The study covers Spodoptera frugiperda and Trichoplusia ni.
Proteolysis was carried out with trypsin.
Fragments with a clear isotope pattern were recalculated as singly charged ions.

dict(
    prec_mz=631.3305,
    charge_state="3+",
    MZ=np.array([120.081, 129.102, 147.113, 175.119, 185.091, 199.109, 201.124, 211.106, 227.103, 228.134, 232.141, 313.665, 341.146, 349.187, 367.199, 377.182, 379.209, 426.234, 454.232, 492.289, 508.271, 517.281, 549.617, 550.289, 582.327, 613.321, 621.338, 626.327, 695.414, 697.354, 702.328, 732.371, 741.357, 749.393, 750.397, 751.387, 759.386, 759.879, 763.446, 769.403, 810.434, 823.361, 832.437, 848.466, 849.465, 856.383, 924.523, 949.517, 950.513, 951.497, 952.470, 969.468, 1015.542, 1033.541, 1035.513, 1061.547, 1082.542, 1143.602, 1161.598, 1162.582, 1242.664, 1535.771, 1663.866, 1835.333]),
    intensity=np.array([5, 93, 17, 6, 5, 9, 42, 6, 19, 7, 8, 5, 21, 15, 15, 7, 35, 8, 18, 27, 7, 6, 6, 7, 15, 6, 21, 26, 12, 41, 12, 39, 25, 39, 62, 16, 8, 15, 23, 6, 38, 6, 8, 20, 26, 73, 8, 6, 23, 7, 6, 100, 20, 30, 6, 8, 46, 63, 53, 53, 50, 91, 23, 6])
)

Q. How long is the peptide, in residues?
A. It contains 16 residues.

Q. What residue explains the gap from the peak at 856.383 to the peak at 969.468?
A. For a gap of 113.085, the match is leucine or isoleucine (L/I), with residue mass 113.084.

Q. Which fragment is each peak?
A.
mz,ion
147.113,y1 +K
626.327,y5
313.665,y5^2
741.357,y6 +D
856.383,y7 +D
969.468,y8 +L
1082.542,y9 +L
1535.771,y13
1663.866,y14 +K
832.437,y14^2
697.354,b6
810.434,b7 +L
759.879,b13^2
129.102,y1-H2O
759.386,y13-H2O^2
211.106,b2-H2O
201.124,a2
341.146,int. PEN
454.232,int. PENL

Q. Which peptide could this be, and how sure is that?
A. DIKPENLLLDDHDNLK, probability 0.99